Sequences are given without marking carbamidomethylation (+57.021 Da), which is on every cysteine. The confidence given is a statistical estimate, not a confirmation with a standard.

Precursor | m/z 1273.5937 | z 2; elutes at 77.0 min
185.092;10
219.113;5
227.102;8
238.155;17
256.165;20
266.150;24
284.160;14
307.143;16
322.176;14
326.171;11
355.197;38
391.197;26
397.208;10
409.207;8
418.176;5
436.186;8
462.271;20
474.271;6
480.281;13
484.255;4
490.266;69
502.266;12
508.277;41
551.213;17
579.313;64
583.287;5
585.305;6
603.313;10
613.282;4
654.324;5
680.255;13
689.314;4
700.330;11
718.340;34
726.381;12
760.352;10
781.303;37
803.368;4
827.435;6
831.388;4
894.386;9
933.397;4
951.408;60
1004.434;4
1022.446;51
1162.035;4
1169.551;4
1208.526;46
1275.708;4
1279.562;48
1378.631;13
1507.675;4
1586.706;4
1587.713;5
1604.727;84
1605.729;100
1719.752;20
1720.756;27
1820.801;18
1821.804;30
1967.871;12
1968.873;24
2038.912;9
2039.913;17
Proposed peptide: (-17.03)-QIPSVAFTDPEVAWAGLTEDECK - secure, 99%
Molecular formula: C113H168N26O39S
Calculated mass: 2545.1683 Da
Error: +1.8 ppm
Explained intensity: 87%
Protein's organism: Cupriavidus necator
Measured neutral mass: 2545.173 Da
Identified fragments:
y14 13C 1605.729
y14 1604.727
b5-H2O 490.266
b6 579.313
y8 951.408
y9 1022.446
y11 1279.562
y10 1208.526
b5 508.277
internal-PSVA 355.197
y6 781.303
y16 13C 1821.804
y15 13C 1720.756
b4-H2O 391.197
y17 13C 1968.873
internal-PSV-H2O 266.150
y15 1719.752
y16 1820.801
y4 551.213
y18 13C 2039.913
y2 307.143
internal-PSV 284.160
b3 322.176
y5 680.255
y12 1378.631
a5 480.281
internal-PSVAF 502.266
b7 726.381
y17 1967.871
internal-PEV 326.171
internal-PSVAFT 603.313
internal-PEVA 397.208
internal-PS 185.092
y18 2038.912
y7 894.386
y3 436.186
b4 409.207
internal-PE 227.102
b8 827.435
internal-PEVAWA 654.324
y14-NH3 1587.713
y3-H2O 418.176
internal-AF 219.113
internal-PEVAW 583.287
y14-H2O 1586.706
y13 1507.675
y9-H2O 1004.434
y8-H2O 933.397

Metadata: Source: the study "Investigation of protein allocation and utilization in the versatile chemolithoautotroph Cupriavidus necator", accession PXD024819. Origin (species): Cupriavidus necator H16. Sample conditions: strain: H16 (DSM 428); genome: GCA_000009285.2; material: whole cells; setting: chemostat steady state; medium: minimal medium, ammonium limitation (fructose carbon source); dilution rate: 0.25 per hour. Peptides were produced with trypsin as the protease. Fragment spectra were generated by HCD and measured on Q Exactive HF.